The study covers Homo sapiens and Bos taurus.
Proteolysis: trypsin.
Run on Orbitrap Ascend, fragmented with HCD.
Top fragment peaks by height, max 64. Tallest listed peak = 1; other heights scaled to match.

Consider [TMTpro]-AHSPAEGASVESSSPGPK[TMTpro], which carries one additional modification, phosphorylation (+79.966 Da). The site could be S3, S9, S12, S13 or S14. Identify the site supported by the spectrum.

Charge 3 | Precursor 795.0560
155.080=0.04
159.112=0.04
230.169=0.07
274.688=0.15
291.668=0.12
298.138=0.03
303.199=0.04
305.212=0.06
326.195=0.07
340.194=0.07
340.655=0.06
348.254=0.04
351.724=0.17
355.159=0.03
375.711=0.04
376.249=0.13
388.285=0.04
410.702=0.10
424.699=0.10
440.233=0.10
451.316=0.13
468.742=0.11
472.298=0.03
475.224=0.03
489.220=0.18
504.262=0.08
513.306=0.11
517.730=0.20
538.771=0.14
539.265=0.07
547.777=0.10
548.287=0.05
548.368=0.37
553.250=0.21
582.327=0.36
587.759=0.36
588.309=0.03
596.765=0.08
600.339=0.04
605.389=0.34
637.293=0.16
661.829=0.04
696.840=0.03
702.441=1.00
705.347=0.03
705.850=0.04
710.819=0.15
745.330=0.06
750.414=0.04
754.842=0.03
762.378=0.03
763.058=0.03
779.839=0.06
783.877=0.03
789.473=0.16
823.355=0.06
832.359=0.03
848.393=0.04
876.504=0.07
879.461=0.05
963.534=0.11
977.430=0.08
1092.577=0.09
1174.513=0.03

The modification must be on S3, not on S9, to fit b6^2 at 489.220, b7^2 at 517.730 and b8^2 at 553.250. b6^2 at 489.220, b7^2 at 517.730 and b8^2 at 553.250 can be matched with the modification on S3, but not with it on S12. The assignment to S3 agrees with b6^2 at 489.220, b7^2 at 517.730 and b8^2 at 553.250, while the assignment to S13 does not. Position of the modification: S3. Written out: [TMTpro]-AHS[Phospho]PAEGASVESSSPGPK[TMTpro].

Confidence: near certain, 99%
Fragment matches:
  155.080 int PG
  274.688 y2^2
  291.668 b3-H3PO4^2
  298.138 int PAE
  303.199 y3^2
  305.212 whole tag
  340.194 b4-H3PO4^2
  340.655 b3^2
  348.254 a1
  351.724 y4^2
  355.159 int PAEG
  375.711 b5-H3PO4^2
  376.249 b1
  424.699 b5^2
  440.233 b6-H3PO4^2
  451.316 y1
  468.742 b7-H3PO4^2
  489.220 b6^2
  504.262 b8-H3PO4^2
  513.306 b2
  517.730 b7^2
  547.777 b9-H3PO4^2
  548.368 y2
  553.250 b8^2
  582.327 b3-H3PO4
  587.759 b9-H2O^2
  596.765 b9^2
  605.389 y3
  637.293 b10-H2O^2
  661.829 b11-H3PO4^2
  702.441 y4
  705.347 b12-H3PO4^2
  705.850 b12-H3PO4^2 M+1
  710.819 b11^2
  745.330 b12-H2O^2
  750.414 b5-H3PO4
  789.473 y5
  832.359 b14-H2O^2
  848.393 b5
  876.504 y6
  879.461 b6-H3PO4
  963.534 y7
  977.430 b6
  1092.577 y8
  1174.513 b9-H2O